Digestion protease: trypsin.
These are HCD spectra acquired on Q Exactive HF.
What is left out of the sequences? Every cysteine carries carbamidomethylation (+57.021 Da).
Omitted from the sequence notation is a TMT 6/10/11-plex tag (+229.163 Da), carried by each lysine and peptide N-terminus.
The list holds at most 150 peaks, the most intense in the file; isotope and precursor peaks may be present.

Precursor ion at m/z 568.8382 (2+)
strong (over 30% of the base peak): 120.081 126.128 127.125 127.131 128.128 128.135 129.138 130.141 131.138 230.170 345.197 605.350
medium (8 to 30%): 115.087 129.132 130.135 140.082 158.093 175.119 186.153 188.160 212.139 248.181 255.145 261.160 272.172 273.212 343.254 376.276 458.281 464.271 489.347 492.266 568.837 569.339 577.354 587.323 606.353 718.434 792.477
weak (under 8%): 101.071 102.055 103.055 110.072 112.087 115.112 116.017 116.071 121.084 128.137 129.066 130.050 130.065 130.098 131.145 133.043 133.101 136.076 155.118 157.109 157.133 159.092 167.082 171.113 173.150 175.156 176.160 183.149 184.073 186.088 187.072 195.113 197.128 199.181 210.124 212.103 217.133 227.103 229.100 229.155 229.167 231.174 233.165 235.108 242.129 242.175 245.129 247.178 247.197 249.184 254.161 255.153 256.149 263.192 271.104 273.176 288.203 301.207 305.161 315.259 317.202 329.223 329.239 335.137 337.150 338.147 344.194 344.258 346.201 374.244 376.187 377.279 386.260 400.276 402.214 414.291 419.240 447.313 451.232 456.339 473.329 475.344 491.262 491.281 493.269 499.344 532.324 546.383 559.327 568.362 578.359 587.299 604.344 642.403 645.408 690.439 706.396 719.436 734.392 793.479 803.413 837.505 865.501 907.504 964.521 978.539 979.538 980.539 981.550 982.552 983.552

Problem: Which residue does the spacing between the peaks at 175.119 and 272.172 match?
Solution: Spacing 97.053 -> proline (P), residue mass 97.053.

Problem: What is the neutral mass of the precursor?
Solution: 1135.662 Da, obtained as 2 × (m/z − 1.00728).

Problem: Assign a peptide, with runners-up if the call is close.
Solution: DFLLFPR (prob. 99%)

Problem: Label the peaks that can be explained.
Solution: 112.087 Imm-R-NH3; 120.081 Imm-F; 121.084 Imm-F isotope; 126.128 reporter ion; 127.125 reporter ion; 127.131 reporter ion; 128.128 reporter ion; 128.135 reporter ion; 128.137 reporter ion; 129.132 reporter ion; 129.138 reporter ion; 130.135 reporter ion; 130.141 reporter ion; 131.138 reporter ion; 131.145 reporter ion; 157.109 y1-H2O; 158.093 y1-NH3; 175.119 y1; 217.133 int FP-CO; 230.170 whole tag; 231.174 whole tag isotope; 233.165 int FL-CO; 245.129 int FP; 254.161 y2-H2O; 255.145 y2-NH3; 256.149 y2-NH3 isotope; 261.160 int FL; 272.172 y2; 273.176 y2 isotope; 317.202 a1; 345.197 b1; 346.201 b1 isotope; 374.244 int FLL; 402.214 y3-NH3; 419.240 y3; 464.271 a2; 492.266 b2; 493.269 b2 isotope; 532.324 y4; 568.837 prec++; 569.339 prec++ isotope; 577.354 a3; 578.359 a3 isotope; 605.350 b3; 606.353 b3 isotope; 645.408 y5; 690.439 a4; 718.434 b4; 719.436 b4 isotope; 792.477 y6; 793.479 y6 isotope; 837.505 a5; 865.501 b5

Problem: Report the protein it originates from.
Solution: Endonuclease/exonuclease/phosphatase domain-containing protein (EMIHUDRAFT_461998, R1D3N5), residues 530 to 536; it is shared, with other genes numbering 1.

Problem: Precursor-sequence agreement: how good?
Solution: The m/z should be 568.8369 in theory, so the error is +2.3 ppm.

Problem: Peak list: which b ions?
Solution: b1, b2, b3, b4 and b5.